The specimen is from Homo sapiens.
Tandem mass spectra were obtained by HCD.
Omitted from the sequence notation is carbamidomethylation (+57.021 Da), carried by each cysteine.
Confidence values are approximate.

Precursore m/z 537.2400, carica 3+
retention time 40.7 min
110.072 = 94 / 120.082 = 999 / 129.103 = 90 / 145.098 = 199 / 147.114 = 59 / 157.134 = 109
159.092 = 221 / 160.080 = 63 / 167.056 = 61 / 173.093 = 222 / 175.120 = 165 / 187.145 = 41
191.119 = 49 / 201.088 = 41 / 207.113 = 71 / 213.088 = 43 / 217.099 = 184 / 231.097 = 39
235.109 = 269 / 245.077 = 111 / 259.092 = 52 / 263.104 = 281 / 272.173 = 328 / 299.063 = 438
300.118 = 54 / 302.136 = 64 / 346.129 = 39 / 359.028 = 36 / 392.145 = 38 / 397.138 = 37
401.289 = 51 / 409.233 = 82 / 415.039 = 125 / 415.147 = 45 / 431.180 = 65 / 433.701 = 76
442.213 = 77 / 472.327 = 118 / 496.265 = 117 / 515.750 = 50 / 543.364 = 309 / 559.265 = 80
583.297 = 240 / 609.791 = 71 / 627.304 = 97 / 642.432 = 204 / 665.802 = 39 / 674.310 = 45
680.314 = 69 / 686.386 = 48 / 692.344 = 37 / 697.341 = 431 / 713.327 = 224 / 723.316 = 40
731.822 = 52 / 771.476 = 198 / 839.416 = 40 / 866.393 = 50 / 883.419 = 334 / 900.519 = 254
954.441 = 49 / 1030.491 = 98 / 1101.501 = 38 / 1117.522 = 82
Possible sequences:
1. FDETSFWNSSHPR: secure, 99%
Mods: none
Chemical formula: C72H96N20O23
Theoretical neutral mass: 1608.6957 Da
Precursor mass error: +1.5 ppm
Share of listed intensity explained: 55%
Protein: Kelch domain-containing protein 2 (KLHDC2, Q9Y2U9)
Residues: 177-189
Protein's organism: Homo sapiens
Precursor neutral mass: 1608.698 Da
Residues the ladder does not order: none
Matched peaks:
H immonium	110.072
F immonium	120.082
W immonium	159.092
y1	175.120
int ET-H2O	213.088
int ET	231.097
a2	235.109
int DE	245.077
b2	263.104
y2	272.173
int DET	346.129
b3	392.145
y3	409.233
y7-NH3 2+	433.701
y7 2+	442.213
y4	496.265
y8 2+	515.750
y9 2+	559.265
y5	583.297
y10 2+	609.791
y11-NH3 2+	665.802
y11 2+	674.310
y6-NH3	680.314
y6	697.341
y12-NH3 2+	723.316
y12 2+	731.822
y7-NH3	866.393
y7	883.419
y8	1030.491
y9	1117.522